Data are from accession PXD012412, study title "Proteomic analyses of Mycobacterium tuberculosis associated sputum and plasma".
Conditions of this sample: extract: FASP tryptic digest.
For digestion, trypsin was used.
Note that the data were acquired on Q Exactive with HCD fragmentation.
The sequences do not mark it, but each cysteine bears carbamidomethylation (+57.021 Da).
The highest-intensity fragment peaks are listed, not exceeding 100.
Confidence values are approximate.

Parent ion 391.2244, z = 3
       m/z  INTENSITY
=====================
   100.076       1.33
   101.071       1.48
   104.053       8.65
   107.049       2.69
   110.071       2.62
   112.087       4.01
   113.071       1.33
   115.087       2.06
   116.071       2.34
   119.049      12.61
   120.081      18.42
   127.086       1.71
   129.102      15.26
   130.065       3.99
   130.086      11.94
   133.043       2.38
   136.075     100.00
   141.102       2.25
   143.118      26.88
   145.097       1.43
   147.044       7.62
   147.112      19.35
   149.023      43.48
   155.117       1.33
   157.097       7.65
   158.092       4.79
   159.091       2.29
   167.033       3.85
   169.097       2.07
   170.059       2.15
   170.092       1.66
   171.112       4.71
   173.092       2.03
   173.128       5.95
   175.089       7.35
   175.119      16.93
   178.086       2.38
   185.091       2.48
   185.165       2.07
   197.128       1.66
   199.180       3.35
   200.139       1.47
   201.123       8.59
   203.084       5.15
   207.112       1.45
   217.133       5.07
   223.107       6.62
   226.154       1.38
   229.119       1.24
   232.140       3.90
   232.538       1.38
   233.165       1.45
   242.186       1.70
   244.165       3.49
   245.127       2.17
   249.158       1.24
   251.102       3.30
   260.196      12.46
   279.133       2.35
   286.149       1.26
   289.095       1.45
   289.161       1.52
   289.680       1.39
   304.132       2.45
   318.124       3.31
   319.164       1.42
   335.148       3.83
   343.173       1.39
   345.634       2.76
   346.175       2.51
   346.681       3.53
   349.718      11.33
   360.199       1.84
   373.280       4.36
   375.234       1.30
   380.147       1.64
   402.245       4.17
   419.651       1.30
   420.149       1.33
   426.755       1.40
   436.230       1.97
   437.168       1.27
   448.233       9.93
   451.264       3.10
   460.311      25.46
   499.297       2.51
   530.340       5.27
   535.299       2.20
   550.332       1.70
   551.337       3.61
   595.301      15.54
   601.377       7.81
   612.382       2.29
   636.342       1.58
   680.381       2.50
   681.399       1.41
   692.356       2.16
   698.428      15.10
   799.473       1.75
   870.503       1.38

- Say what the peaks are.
  imm(M) 104.053; imm(R-NH3) 112.087; a2+ 143.118; y1-NH3+ 158.092; b2+ 171.112; y1+ 175.119; y2+ 289.161; y6++ 349.718; y3+ 402.245; y8-H2O++ 426.755; y4+ 530.340; y5+ 601.377; y6-NH3+ 681.399; y6+ 698.428; y7+ 799.473

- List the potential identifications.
  * GLMATPAKLNR 99%

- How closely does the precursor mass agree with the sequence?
  Referenced to the computed m/z of 391.2254, the error is -2.5 ppm.

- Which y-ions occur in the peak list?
  y1, y2, y3, y4, y5, y6 and y7.

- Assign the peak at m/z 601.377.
  Assignment for m/z 601.377: y5+, i.e. the last 5 residues (AKLNR), charge 1+.